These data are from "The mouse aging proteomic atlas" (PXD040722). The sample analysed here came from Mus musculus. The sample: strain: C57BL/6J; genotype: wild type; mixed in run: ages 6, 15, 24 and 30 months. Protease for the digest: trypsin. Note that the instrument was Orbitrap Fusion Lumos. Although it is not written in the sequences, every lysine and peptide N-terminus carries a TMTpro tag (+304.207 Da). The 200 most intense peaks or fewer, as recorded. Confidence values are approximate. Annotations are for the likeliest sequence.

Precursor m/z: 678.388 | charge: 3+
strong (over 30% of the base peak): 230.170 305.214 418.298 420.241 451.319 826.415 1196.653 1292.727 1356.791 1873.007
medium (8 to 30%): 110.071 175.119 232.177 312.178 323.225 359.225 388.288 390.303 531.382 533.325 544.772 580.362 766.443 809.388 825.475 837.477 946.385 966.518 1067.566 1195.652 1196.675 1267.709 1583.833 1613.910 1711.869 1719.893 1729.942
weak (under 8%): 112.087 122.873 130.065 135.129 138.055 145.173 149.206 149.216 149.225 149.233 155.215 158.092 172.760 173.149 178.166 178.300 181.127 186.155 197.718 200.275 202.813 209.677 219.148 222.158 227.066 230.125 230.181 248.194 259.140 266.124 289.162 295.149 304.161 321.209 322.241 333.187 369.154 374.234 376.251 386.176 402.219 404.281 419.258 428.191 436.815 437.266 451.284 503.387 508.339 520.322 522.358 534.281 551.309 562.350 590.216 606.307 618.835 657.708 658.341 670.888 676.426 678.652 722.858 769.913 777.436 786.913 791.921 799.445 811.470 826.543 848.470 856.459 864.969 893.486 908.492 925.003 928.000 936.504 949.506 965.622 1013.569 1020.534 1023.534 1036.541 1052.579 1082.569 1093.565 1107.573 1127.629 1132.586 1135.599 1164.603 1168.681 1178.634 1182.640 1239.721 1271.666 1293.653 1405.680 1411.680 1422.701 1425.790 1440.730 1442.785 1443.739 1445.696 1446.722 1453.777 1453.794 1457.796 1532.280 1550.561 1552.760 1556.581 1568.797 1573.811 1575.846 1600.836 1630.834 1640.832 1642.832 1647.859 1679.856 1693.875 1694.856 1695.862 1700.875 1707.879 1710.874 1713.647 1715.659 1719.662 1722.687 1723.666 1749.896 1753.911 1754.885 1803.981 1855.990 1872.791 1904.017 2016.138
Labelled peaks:
y1 +K: 451.319
y2 +E: 580.362
y3 +W: 766.443
y4 +A: 837.477
y5 +E: 966.518
y6 +T: 1067.566
y8 +NK: 1613.910
b1 +D: 420.241
b2 +N: 534.281
b5 +KTE: 1196.675
b6 +A: 1267.709
b7 +W: 1453.794
b8^2 +E: 791.921
y2-H2O: 562.350
a5: 1168.681
a6: 1239.721
a7: 1425.790
internal-NKTE: 777.436
whole tag: 305.214
Rank 1: DNKTEAWEK 99%
Modified residues: only the fixed ones | Chemical formula: C72[13C]21H148N16[15N]6O27 | Calculated monoisotopic mass: 2032.1411 Da | Cleavages seen: 8 of 8 | Protein's organism: Mus musculus | Stretches of unproven order: none